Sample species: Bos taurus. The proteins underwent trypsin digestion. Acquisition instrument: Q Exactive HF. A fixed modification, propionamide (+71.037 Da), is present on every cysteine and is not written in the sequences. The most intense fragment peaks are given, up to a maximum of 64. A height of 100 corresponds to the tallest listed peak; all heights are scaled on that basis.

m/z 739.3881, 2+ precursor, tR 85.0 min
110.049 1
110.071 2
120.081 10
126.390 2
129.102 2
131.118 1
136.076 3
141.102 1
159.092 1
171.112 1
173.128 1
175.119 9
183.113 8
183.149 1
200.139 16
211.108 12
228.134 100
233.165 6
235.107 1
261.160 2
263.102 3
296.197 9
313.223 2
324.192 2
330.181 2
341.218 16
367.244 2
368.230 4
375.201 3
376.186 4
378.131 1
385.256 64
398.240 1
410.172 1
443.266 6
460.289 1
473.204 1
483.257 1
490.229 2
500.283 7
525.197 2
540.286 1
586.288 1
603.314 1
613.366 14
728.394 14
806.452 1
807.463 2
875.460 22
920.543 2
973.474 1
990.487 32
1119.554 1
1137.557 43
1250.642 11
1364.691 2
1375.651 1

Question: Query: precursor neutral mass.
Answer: By the relation M = (m/z − 1.00728) × 2, M is 1476.762 Da.

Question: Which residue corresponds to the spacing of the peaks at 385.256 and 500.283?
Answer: The residue mass of aspartate (D) is 115.027, which matches the gap of 115.027.

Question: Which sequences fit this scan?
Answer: LNIFDFDIDPLR (99%)

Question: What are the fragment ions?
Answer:
120.081,imm(F)
175.119,y1
200.139,a2
211.108,b2-NH3
228.134,b2
233.165,int(IF-CO)
235.107,int(FD-CO)
261.160,int(IF)
263.102,int(FD)
313.223,a3
324.192,b3-NH3
341.218,b3
367.244,y3-H2O
368.230,y3-NH3
375.201,int(NIF)
376.186,int(IFD)
378.131,int(DFD)
385.256,y3
410.172,int(FDF)
483.257,y4-NH3
490.229,int(NIFD)
500.283,y4
525.197,int(FDFD)
586.288,b5-NH3
603.314,b5
613.366,y5
728.394,y6
875.460,y7
990.487,y8
1119.554,y9-H2O
1137.557,y9
1250.642,y10
1364.691,y11

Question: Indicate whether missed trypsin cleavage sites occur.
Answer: Zero.

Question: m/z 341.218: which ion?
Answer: m/z 341.218 is due to b3, that is, the first 3 residues (LNI), charge 1+.

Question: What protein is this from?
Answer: Sodium-coupled monocarboxylate transporter 2 (SLC5A12, A7MBD8), residues 223 to 234.